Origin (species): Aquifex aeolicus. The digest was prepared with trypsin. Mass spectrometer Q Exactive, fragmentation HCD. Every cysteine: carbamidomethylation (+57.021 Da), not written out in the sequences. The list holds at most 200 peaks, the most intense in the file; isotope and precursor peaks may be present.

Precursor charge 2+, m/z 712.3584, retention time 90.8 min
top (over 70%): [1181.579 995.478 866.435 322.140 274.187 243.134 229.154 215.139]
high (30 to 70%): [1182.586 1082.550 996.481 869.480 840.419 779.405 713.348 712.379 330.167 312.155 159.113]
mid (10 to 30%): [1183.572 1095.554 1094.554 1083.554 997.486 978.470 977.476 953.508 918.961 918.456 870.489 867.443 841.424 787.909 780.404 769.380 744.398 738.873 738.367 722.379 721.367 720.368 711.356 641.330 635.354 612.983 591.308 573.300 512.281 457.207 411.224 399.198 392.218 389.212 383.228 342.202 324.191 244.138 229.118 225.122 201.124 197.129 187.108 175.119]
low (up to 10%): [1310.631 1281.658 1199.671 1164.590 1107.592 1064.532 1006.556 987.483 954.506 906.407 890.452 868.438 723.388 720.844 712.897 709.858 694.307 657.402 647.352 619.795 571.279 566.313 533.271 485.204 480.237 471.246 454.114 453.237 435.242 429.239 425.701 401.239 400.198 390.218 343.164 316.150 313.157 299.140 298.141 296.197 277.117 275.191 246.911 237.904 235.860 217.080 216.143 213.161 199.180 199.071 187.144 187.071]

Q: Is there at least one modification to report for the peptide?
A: No reportable modification.

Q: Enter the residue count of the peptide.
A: Its length is 13 residues.

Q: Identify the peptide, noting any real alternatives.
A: LESVESGSFVDVR - 0.99

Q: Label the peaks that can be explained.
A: 243.13 b2, 1181.58 y11, 995.48 y9, 866.44 y8, 215.14 a2, 274.19 y2, 996.48 y9 isotope, 312.16 b3-H2O, 1182.59 y11 isotope, 779.41 y7, 159.11 SV-CO internal, 330.17 b3, 867.44 y8 isotope, 1094.55 y10, 187.11 SV internal, 175.12 y1, 229.12 VE internal, 780.40 y7 isotope, 722.38 y6, 635.35 y5, 411.22 b4-H2O, 389.21 y3, 977.48 y9-H2O, 201.12 VE-CO internal, 225.12 b2-H2O, 244.14 b2 isotope, 1095.55 y10 isotope, 997.49 y9 2nd isotope, 298.14 ESV-H2O internal, 1310.63 y12, 316.15 ESV internal, 275.19 y2 isotope, 216.14 a2 isotope, 401.24 a4, 723.39 y6 isotope, 390.22 y3 isotope, 199.07 ES-H2O internal, 429.24 b4, 313.16 b3-H2O isotope, 217.08 ES internal

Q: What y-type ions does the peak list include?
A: y1, y2, y3, y5, y6, y7, y8, y9, y10, y11 and y12.